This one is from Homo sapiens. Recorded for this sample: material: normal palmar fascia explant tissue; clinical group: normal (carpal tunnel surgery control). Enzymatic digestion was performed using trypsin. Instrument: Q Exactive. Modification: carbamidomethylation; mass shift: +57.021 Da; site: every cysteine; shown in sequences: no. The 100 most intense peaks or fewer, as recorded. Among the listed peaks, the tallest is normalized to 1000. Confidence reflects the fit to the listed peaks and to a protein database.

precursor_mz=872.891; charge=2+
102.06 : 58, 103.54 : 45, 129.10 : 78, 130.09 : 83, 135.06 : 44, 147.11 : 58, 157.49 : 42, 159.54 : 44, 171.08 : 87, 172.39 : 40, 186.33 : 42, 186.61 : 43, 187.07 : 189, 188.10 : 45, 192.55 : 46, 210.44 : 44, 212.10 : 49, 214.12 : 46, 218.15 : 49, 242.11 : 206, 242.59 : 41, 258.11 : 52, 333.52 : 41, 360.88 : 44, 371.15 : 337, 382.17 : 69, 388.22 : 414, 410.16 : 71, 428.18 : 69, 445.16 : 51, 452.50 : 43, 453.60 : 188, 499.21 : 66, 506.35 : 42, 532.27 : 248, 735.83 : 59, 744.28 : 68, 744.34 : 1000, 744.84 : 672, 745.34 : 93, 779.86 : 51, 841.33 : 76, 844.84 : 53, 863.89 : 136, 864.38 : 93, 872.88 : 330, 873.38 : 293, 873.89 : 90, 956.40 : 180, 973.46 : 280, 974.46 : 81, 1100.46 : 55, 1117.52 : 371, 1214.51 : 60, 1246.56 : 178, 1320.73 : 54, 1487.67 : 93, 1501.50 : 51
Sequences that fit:
1. EGAP[Oxidation]GAEGSP[Oxidation]GRDGSP[Oxidation]GAK	75%
2. other	25%
Measured neutral mass: 1743.767 Da
What each peak is: 102.06 a1; 129.10 y1-H2O; 130.09 y1-NH3; 147.11 y1; 171.08 int. P[Oxidation]G; 187.07 b2; 218.15 y2; 242.11 int. GAP[Oxidation]; 258.11 b3; 371.15 b4; 388.22 y4; 410.16 b5-H2O; 428.18 b5; 499.21 b6; 532.27 y6; 735.83 y16-NH3(2+); 744.34 y16(2+); 744.84 y16(2+)+i; 745.34 y16(2+)+2i; 779.86 y17(2+); 863.89 parent-H2O(2+); 973.46 y10; 974.46 y10+i; 1117.52 y12; 1246.56 y13; 1487.67 y16